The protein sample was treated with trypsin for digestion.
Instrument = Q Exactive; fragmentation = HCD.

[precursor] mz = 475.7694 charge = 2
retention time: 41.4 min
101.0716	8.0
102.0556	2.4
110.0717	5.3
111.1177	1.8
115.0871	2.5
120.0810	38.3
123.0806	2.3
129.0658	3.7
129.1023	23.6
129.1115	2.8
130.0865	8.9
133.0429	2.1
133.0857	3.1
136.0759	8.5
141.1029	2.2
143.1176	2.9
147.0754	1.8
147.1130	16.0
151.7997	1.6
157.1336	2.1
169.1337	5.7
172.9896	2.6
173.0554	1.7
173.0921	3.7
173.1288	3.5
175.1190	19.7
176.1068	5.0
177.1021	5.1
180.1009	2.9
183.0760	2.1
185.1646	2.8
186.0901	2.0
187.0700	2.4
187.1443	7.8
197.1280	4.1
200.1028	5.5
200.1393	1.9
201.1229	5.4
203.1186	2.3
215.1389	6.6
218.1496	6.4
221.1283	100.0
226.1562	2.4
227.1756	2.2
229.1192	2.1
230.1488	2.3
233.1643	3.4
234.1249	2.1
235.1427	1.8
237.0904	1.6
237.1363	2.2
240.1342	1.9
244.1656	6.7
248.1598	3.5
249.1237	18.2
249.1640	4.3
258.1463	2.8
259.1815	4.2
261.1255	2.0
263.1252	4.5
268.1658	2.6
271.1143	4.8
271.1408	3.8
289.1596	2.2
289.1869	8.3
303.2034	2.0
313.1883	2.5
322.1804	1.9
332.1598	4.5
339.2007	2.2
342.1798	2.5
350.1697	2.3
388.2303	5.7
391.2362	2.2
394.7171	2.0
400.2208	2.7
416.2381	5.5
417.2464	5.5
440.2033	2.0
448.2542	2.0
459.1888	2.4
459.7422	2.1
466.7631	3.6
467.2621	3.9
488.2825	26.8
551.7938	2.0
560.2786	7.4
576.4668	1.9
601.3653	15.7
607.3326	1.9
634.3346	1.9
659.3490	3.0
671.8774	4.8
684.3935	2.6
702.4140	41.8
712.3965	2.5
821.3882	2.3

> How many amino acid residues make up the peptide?
9 amino acid residues.

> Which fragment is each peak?
147.1130 [y1 +K], 218.1496 [y2 +A], 289.1869 [y3 +A], 417.2464 [y4 +Q], 488.2825 [y5 +A], 601.3653 [y6 +L], 702.4140 [y7 +T], 249.1237 [b2 +TF], 350.1697 [b3 +T], 129.1023 [y1-H2O], 130.0865 [y1-NH3], 200.1393 [y2-H2O], 201.1229 [y2-NH3], 400.2208 [y4-NH3], 416.2381 [y8-H2O^2], 332.1598 [b3-H2O], 221.1283 [a2], 322.1804 [a3], 466.7631 [p-H2O^2], 187.1443 [TL-CO internal], 197.1280 [TL-H2O internal], 200.1028 [AQ internal], 215.1389 [TL internal], 271.1408 [AQA internal], 313.1883 [LAQ internal], 342.1798 [AQAA internal], 101.0716 [imm. Q], 120.0810 [imm. F], 467.2621 [p-H2O^2+i]

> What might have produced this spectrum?
TFTLAQAAK
Confidence in the match: high, 99%
Other possibilities: none

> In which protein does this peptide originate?
Probable helicase with zinc finger domain (Helz, Q6DFV5), residues 675 to 683.

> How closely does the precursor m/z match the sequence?
Error +1.0 ppm vs. calculated m/z 475.7689.